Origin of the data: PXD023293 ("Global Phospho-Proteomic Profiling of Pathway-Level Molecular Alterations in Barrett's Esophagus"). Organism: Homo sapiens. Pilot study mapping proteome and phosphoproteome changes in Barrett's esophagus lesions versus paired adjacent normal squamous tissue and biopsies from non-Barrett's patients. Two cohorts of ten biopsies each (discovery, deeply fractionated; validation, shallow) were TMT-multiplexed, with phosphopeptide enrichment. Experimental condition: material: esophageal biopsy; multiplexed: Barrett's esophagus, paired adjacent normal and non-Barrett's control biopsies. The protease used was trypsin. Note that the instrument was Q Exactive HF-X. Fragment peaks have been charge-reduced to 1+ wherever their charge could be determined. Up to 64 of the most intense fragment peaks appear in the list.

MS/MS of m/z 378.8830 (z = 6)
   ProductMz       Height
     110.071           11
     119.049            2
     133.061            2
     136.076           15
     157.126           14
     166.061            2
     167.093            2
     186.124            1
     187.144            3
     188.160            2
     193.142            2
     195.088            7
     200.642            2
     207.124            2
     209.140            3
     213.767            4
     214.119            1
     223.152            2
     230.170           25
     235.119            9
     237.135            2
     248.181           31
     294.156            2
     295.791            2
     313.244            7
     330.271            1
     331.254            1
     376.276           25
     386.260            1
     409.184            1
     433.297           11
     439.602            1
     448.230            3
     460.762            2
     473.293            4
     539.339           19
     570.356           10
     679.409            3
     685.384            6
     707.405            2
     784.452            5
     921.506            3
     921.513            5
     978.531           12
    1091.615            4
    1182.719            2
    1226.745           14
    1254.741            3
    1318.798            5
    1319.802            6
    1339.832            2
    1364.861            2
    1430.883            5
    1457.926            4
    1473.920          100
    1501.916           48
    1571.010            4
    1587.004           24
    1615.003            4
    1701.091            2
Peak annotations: 110.071 Imm-H; 230.170 intact tag; 376.276 y(1); 433.297 y(2); 460.762 b(6)++; 473.293 b(2); 570.356 y(3); 679.409 a(4); 685.384 y(4); 707.405 b(4); 784.452 y(5); 921.513 y(6); 978.531 y(7); 1091.615 y(8)
Possible sequences:
1. DK(+229.16)PHVNVGTIGHVDHGK(+229.16) (prob. 0.99)
Formula: C94[13C]8H164N28[15N]2O28
Monoisotopic mass: 2267.2540 Da
Precursor error: +0.1 ppm
Cleavages seen: 11 of 16
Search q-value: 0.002
Protein: Elongation factor Tu, mitochondrial (TUFM, P49411)
Location: 57-73
Species: Homo sapiens
Observed mass: 2267.254 Da